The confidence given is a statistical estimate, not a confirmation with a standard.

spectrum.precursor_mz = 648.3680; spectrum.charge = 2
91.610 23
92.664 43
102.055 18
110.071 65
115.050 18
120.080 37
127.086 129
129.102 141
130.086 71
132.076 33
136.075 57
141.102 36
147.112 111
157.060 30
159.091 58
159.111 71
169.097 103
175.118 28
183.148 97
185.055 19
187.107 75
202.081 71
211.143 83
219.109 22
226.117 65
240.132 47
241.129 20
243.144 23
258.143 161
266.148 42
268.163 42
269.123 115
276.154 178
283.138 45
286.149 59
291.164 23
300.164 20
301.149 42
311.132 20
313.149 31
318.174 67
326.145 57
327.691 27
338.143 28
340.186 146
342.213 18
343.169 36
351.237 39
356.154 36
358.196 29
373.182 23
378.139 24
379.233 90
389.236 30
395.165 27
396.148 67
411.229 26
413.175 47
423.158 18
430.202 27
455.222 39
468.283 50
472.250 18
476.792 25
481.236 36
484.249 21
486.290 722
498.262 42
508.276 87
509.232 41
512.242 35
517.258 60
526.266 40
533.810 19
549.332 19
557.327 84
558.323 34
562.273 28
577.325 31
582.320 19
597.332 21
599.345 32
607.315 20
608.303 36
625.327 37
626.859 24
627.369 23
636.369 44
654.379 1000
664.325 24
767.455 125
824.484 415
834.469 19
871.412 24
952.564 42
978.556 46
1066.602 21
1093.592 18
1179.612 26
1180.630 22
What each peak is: 102.055 [immonium E] | 129.102 [y1-H2O] | 130.086 [y1-NH3] | 147.112 [y1] | 159.111 [a2] | 169.097 [b2-H2O] | 183.148 [LP-CO internal] | 187.107 [b2] | 202.081 [SN internal] | 211.143 [LP internal] | 258.143 [y2-H2O] | 266.148 [PAP internal] | 268.163 [GLP internal] | 276.154 [y2] | 283.138 [b3-H2O] | 286.149 [NK[Carbamyl] internal] | 301.149 [b3] | 327.691 [y6(2+)] | 340.186 [PIE internal] | 342.213 [K[Carbamyl]GL internal] | 343.169 [NK[Carbamyl]G internal] | 373.182 [SNK[Carbamyl] internal] | 379.233 [LPAP internal] | 389.236 [y3] | 430.202 [SNK[Carbamyl]G internal] | 455.222 [b4-NH3] | 468.283 [y4-H2O] | 472.250 [b4] | 486.290 [y4] | 508.276 [PAPIE internal] | 512.242 [b5-NH3] | 557.327 [y5] | 625.327 [b6-NH3] | 636.369 [y6-H2O] | 654.379 [y6] | 767.455 [y7] | 824.484 [y8] | 978.556 [y9-NH3]
Suggested sequence: VSNK[Carbamyl]GLPAPIEK, probability 0.80; [Carbamyl]-VSNKGLPAPIEK, probability 0.05
These differ only in where the modification sits.

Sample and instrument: In terms of species, the sample is from Homo sapiens. The sample: material: saliva. Enzyme used for proteolysis: trypsin. Spectra were recorded on Q Exactive using HCD fragmentation.